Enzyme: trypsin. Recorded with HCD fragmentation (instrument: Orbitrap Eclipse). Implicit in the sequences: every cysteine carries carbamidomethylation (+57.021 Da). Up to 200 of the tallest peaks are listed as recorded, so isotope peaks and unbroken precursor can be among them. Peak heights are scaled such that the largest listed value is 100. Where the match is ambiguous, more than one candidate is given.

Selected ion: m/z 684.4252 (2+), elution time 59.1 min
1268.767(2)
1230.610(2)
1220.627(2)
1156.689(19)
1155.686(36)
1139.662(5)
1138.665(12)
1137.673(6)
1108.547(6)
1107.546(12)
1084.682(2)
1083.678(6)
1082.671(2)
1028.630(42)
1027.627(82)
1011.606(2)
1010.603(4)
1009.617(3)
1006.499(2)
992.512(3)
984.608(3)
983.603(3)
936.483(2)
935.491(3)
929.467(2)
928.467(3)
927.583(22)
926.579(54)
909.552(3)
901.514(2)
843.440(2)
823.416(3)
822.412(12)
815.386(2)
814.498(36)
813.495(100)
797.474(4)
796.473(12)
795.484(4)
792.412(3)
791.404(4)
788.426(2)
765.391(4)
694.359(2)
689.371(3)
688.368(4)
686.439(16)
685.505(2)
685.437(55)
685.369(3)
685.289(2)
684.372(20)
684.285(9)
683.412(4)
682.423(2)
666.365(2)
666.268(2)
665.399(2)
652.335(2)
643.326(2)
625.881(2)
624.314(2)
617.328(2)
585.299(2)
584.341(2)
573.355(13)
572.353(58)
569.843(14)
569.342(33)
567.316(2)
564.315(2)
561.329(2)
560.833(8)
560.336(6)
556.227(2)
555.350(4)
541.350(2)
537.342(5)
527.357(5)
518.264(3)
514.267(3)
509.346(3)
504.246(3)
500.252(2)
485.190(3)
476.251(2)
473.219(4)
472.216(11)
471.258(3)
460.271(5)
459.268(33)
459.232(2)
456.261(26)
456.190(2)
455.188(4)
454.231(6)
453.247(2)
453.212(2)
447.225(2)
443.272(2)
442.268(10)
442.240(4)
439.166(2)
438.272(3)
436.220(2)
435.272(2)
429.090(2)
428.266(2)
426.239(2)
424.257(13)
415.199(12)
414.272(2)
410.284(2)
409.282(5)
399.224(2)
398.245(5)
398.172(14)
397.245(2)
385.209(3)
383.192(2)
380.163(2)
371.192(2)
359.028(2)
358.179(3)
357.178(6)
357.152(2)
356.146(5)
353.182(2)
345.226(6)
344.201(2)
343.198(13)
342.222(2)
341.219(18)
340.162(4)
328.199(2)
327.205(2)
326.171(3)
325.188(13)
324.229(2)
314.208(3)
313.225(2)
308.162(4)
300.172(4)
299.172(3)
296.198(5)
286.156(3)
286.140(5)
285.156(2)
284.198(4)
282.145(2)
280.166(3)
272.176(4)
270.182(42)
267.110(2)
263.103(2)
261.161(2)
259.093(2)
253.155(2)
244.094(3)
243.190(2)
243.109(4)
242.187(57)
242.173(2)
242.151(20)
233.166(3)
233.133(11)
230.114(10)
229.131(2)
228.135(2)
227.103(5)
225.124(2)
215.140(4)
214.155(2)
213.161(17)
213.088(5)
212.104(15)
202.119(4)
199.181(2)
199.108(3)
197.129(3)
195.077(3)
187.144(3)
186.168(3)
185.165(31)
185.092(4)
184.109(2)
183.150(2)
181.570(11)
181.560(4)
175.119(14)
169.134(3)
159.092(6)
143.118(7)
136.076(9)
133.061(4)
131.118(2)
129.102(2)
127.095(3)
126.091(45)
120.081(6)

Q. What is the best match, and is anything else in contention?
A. VLQTLQIINK(ac)R
Confidence: 0.99
Also possible: none found

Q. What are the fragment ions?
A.
| m/z | ion |
|---|---|
| 126.09 | immonium K(ac)-NH3 |
| 127.10 | immonium K(ac)-NH3 M+1 |
| 143.12 | immonium K(ac) |
| 175.12 | y1 |
| 185.17 | a2 |
| 186.17 | a2 M+1 |
| 187.14 | int. TL-CO |
| 197.13 | int. TL-H2O |
| 202.12 | int. QT-CO |
| 212.10 | int. QT-H2O |
| 213.16 | b2 |
| 214.16 | int. LQ-CO |
| 215.14 | int. TL |
| 228.14 | int. IN |
| 230.11 | int. QT |
| 242.15 | int. LQ |
| 285.16 | int. NK(ac) |
| 313.23 | a3 |
| 325.19 | int. LQT-H2O |
| 328.20 | y2-NH3 |
| 341.22 | b3 |
| 342.22 | b3 M+1 |
| 343.20 | int. LQT |
| 344.20 | int. LQT M+1 |
| 345.23 | y2 |
| 414.27 | a4 |
| 424.26 | b4-H2O |
| 442.24 | y3-NH3 |
| 442.27 | b4 |
| 443.27 | b4 M+1 |
| 459.27 | y3 |
| 460.27 | y3 M+1 |
| 471.26 | int. QTLQ |
| 527.36 | a5 |
| 537.34 | b5-H2O |
| 555.35 | b5 |
| 569.34 | y9-H2O(2+) |
| 569.84 | y9-H2O(2+) M+1 |
| 572.35 | y4 |
| 573.36 | y4 M+1 |
| 625.88 | y10-H2O(2+) |
| 665.40 | b6-H2O |
| 796.47 | y6-NH3 |
| 797.47 | y6-NH3 M+1 |
| 813.50 | y6 |
| 814.50 | y6 M+1 |
| 909.55 | y7-NH3 |
| 926.58 | y7 |
| 927.58 | y7 M+1 |
| 1009.62 | y8-H2O |
| 1010.60 | y8-NH3 |
| 1011.61 | y8-NH3 M+1 |
| 1027.63 | y8 |
| 1028.63 | y8 M+1 |
| 1137.67 | y9-H2O |
| 1138.67 | y9-NH3 |
| 1139.66 | y9-NH3 M+1 |
| 1155.69 | y9 |
| 1156.69 | y9 M+1 |
| 1268.77 | y10 |